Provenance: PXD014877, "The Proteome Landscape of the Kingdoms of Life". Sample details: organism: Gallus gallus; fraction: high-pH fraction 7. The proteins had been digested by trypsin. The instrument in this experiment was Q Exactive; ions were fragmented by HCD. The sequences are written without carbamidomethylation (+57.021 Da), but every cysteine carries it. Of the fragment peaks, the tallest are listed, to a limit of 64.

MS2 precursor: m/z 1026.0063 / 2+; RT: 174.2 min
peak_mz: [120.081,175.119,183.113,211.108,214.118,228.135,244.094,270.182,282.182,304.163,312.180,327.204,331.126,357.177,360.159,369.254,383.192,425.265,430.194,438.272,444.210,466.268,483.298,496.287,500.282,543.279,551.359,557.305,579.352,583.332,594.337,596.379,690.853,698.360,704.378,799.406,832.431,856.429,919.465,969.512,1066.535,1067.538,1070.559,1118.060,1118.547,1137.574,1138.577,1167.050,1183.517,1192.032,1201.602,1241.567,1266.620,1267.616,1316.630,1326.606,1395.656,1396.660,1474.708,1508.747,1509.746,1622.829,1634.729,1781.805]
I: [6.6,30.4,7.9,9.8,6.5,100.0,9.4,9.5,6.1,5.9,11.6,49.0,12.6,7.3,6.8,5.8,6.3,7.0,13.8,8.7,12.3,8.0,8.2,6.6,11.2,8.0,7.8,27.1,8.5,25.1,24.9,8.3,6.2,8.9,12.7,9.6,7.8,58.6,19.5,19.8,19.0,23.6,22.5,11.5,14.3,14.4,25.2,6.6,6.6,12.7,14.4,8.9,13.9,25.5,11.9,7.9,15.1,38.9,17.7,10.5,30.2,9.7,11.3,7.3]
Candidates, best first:
1) VSNELLEEAFSQFGPVER (secure)
Mods: none; Calculated monoisotopic mass: 2050.0007 Da; Cleavages seen: 13 of 17; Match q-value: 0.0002; Observed mass: 2049.998 Da; Peptide ends: one end was not made by the enzyme; Order not fixed by the main ion series: V1-E4, P15-V16
What each peak is: 175.119 is y1+, 304.163 is y2+, 500.282 is y4+, 557.305 is y5+, 704.378 is y6+, 832.431 is y7+, 919.465 is y8+, 1066.535 is y9+, 1137.574 is y10+, 1266.620 is y11+, 1395.656 is y12+, 1508.747 is y13+, 430.194 is b4+, 543.279 is b5+, 331.126 is internal-SNE, 357.177 is internal-NEL, 383.192 is internal-GPVE, 444.210 is internal-SNEL, 120.081 is immonium F, 1067.538 is y9+ iso1